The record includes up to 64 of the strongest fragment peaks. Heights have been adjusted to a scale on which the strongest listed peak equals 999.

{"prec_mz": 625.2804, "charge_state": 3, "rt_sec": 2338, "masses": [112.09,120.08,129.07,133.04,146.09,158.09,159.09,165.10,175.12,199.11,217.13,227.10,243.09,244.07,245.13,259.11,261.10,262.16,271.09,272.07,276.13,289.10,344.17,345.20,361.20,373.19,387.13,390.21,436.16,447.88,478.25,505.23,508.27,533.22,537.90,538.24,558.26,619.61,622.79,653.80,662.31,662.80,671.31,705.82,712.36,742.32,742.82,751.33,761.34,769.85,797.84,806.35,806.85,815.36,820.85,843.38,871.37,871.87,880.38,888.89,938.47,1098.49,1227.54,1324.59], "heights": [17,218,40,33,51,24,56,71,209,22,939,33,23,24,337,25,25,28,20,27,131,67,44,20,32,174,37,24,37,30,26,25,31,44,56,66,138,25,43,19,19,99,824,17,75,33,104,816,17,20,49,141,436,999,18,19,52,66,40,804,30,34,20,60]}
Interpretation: PFQC[Carbamidomethyl]PEC[Carbamidomethyl]SRGFFWR (very high)
Modified residues: carbamidomethylation on C4 and carbamidomethylation on C7
Explained intensity: 91%
Bonds covered: 11 of 13
Neutral mass: 1872.819 Da
Order not shown by the fragments: S8-R9, G10-F11
Ions assigned: imm. R-17 (112.09), imm. F (120.08), imm. C(cam) (133.04), y1-17 (158.09), imm. W (159.09), y1 (175.12), internal PE-28 (199.11), a2 (217.13), internal PE (227.10), b2 (245.13), internal QC[Carbamidomethyl]-28 (261.10), internal FQ (276.13), internal QC[Carbamidomethyl] (289.10), y2-17 (344.17), a3 (345.20), y2 (361.20), b3 (373.19), internal C[Carbamidomethyl]PE (387.13), internal FQC[Carbamidomethyl] (436.16), y7^2 (478.25), a4 (505.23), y3 (508.27), b4 (533.22), y8^2 (558.26), precursor-17^3 (619.61), y9^2 (622.79), y10-18^2 (662.31), y10-17^2 (662.80), y10^2 (671.31), y5 (712.36), y11-18^2 (742.32), y11-17^2 (742.82), y11^2 (751.33), y12-18^2 (806.35), y12-17^2 (806.85), y12^2 (815.36), y13-17^2 (880.38), y13^2 (888.89), y7-17 (938.47), y8-17 (1098.49), y9-17 (1227.54), y10-17 (1324.59)

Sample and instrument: Recorded for this sample: run type: standard. Fragmentation technique: HCD. Source: synthetic peptides.